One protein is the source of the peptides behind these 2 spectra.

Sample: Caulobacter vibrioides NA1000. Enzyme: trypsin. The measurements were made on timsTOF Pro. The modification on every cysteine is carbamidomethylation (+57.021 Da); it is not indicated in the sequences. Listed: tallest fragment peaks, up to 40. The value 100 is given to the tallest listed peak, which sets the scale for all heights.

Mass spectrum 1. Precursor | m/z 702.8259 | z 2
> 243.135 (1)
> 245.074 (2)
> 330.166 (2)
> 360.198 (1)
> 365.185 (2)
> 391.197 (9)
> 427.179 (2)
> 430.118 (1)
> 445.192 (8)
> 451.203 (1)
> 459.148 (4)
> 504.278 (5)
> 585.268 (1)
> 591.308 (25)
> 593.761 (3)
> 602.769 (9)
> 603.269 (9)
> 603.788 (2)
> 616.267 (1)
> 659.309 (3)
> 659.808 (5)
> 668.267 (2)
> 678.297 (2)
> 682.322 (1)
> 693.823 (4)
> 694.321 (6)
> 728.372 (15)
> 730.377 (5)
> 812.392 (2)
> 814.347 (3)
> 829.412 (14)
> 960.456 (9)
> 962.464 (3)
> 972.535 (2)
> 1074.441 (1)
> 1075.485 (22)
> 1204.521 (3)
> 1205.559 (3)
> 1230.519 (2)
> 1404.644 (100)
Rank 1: SLEDMTHSLSER (prob. 99%)
Ion assignments:
> 243.135 (1) internal LE
> 245.074 (2) internal ED
> 330.166 (2) b3
> 360.198 (1) unknown
> 365.185 (2) unknown
> 391.197 (9) y3
> 427.179 (2) b4-H2O
> 430.118 (1) unknown
> 445.192 (8) b4
> 451.203 (1) unknown
> 459.148 (4) unknown
> 504.278 (5) y4
> 585.268 (1) unknown
> 591.308 (25) y5
> 593.761 (3) y10-H2O²⁺
> 602.769 (9) y10²⁺
> 603.269 (9) y10²⁺ isotope
> 603.788 (2) unknown
> 616.267 (1) unknown
> 659.309 (3) y11²⁺
> 659.808 (5) y11²⁺ isotope
> 668.267 (2) unknown
> 678.297 (2) unknown
> 682.322 (1) unknown
> 693.823 (4) p-H2O²⁺
> 694.321 (6) p-NH3²⁺
> 728.372 (15) y6
> 730.377 (5) unknown
> 812.392 (2) y7-NH3
> 814.347 (3) b7
> 829.412 (14) y7
> 960.456 (9) y8
> 962.464 (3) unknown
> 972.535 (2) unknown
> 1074.441 (1) unknown
> 1075.485 (22) y9
> 1204.521 (3) y10
> 1205.559 (3) unknown
> 1230.519 (2) b11
> 1404.644 (100) p

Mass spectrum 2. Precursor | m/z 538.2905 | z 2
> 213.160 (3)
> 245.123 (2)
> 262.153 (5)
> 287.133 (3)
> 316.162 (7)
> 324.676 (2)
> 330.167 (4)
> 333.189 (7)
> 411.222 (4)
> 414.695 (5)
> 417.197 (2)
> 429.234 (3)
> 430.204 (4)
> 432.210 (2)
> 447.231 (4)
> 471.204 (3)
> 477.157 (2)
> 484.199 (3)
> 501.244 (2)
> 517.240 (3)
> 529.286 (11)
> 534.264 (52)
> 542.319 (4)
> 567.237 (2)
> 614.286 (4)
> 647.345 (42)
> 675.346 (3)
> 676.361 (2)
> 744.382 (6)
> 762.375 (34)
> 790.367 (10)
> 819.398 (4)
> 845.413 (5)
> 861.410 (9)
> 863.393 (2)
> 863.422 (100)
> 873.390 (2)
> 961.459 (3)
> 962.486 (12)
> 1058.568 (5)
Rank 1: LVTDISNASR (prob. 99%)
Ion assignments:
> 213.160 (3) b2
> 245.123 (2) y2-NH3
> 262.153 (5) y2
> 287.133 (3) unknown
> 316.162 (7) y3-NH3
> 324.676 (2) unknown
> 330.167 (4) internal TDI
> 333.189 (7) y3
> 411.222 (4) b4-H2O
> 414.695 (5) unknown
> 417.197 (2) internal TDIS
> 429.234 (3) b4
> 430.204 (4) y4-NH3
> 432.210 (2) y8²⁺
> 447.231 (4) y4
> 471.204 (3) unknown
> 477.157 (2) unknown
> 484.199 (3) unknown
> 501.244 (2) unknown
> 517.240 (3) y5-NH3
> 529.286 (11) p-H2O²⁺
> 534.264 (52) y5
> 542.319 (4) b5
> 567.237 (2) unknown
> 614.286 (4) unknown
> 647.345 (42) y6
> 675.346 (3) unknown
> 676.361 (2) unknown
> 744.382 (6) unknown
> 762.375 (34) y7
> 790.367 (10) unknown
> 819.398 (4) unknown
> 845.413 (5) y8-H2O
> 861.410 (9) unknown
> 863.393 (2) unknown
> 863.422 (100) y8
> 873.390 (2) unknown
> 961.459 (3) unknown
> 962.486 (12) y9
> 1058.568 (5) unknown

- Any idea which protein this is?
  histidine kinase (chvG, A0A0H3C4S8).

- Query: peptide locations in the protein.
  SLEDMTHSLSER (285-296), LVTDISNASR (351-360).

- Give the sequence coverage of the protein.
  Covered: 22 of 534 residues = 4%.